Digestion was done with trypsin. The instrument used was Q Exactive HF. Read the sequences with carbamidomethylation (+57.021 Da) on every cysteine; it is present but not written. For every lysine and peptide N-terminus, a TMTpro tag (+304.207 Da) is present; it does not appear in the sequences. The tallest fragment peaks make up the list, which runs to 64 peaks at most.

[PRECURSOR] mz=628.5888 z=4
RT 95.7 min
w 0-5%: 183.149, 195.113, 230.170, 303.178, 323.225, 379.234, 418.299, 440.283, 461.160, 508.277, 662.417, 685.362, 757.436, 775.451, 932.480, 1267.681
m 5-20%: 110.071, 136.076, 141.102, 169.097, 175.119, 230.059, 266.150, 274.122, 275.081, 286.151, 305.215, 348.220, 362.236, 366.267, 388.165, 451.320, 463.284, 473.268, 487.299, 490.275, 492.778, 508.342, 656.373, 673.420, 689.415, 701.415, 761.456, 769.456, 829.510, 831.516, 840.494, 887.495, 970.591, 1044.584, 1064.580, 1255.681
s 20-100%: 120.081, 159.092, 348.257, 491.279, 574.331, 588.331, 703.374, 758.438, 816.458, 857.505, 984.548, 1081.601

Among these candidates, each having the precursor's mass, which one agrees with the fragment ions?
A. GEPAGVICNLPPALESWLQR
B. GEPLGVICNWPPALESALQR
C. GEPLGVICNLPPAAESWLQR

B
Matching b and y ions: 5 for A, 18 for B and 10 for C.

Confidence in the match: secure
Peaks accounted for:
* 141.102 = int(PA-CO)
* 159.092 = imm. W
* 169.097 = int(PA)
* 175.119 = y1
* 195.113 = int(PP)
* 266.150 = int(PPA)
* 274.122 = int(IC)
* 275.081 = int(CN)
* 286.151 = y2-NH3
* 303.178 = y2
* 305.215 = tag ion
* 362.236 = b1
* 379.234 = int(PPAL)
* 388.165 = int(ICN)
* 461.160 = int(CNW)
* 463.284 = a2
* 473.268 = b2-H2O
* 487.299 = y4
* 491.279 = b2
* 492.778 = y9^2
* 508.277 = int(PPALE)
* 574.331 = y5
* 588.331 = b3
* 673.420 = a4
* 685.362 = y6-H2O
* 701.415 = b4
* 703.374 = y6
* 758.438 = b5
* 816.458 = y7
* 829.510 = a6
* 857.505 = b6
* 887.495 = y8
* 970.591 = b7
* 984.548 = y9
* 1064.580 = y10-NH3
* 1081.601 = y10
* 1267.681 = y11